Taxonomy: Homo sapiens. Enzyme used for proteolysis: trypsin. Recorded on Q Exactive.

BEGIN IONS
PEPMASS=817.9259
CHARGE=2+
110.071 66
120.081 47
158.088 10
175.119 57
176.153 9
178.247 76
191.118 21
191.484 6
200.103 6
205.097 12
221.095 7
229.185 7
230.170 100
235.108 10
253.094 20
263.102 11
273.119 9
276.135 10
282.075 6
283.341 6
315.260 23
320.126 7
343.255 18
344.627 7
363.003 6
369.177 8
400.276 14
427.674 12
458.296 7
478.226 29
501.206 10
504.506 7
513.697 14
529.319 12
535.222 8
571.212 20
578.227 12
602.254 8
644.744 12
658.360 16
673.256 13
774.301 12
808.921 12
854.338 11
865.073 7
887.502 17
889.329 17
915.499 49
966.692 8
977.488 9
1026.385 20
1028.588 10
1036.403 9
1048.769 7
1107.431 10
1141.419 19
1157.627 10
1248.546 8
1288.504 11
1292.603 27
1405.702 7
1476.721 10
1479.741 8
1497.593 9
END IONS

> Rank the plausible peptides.
[TMT6plex]-IGEETGVIETSDR
Match confidence: 0.99

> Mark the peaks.
175.12 = y(1), 230.17 = cleaved tag, 273.12 = y(2)-NH3, 315.26 = a(1), 343.26 = b(1), 400.28 = b(2), 478.23 = y(4), 529.32 = b(3), 658.36 = b(4), 808.92 = parent-H2O(2+), 887.50 = a(7), 915.50 = b(7), 977.49 = y(9), 1028.59 = b(8), 1157.63 = b(9), 1292.60 = y(12)

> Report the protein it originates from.
Protocadherin Fat 1 (FAT1, Q14517), residues 1084 to 1096.

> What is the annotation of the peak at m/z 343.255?
Peak at m/z 343.255, assigned b(1): the first residue (I), charge 1+.

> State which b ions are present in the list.
b1, b2, b3, b4, b7, b8 and b9.